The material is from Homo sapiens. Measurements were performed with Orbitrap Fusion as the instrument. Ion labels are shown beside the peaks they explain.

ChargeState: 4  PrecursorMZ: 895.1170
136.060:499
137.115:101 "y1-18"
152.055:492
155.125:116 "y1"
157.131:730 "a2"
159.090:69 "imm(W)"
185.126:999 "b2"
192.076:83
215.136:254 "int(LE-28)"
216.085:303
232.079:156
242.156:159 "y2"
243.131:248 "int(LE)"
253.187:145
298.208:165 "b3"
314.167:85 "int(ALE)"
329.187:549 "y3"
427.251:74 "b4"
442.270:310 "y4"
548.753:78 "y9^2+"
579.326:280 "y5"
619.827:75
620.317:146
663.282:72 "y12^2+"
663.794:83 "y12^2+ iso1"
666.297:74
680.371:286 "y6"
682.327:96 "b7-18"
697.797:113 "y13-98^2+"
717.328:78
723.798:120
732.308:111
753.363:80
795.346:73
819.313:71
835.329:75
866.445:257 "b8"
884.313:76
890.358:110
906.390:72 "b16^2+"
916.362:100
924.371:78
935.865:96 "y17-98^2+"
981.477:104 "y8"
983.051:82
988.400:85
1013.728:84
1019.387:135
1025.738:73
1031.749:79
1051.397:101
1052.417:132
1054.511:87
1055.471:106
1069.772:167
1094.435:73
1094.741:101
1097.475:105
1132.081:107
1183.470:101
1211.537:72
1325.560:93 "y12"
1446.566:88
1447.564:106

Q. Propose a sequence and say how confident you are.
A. IALESEGR(+10)PEEQMESDNC(cam)S(ph)GGDDDWTHLSSK(+8) [high]; alternatively IALESEGR(+10)PEEQMES(ph)DNC(cam)SGGDDDWTHLSSK(+8) [very low]

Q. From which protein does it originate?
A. Sequestosome-1 (SQSTM1, Q13501), residues 314 to 344.

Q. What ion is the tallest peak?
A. The signal at m/z 185.126 corresponds to b2, namely the first 2 residues (IA), charge 1+.

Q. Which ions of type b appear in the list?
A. b2, b3, b4, b8 and b16.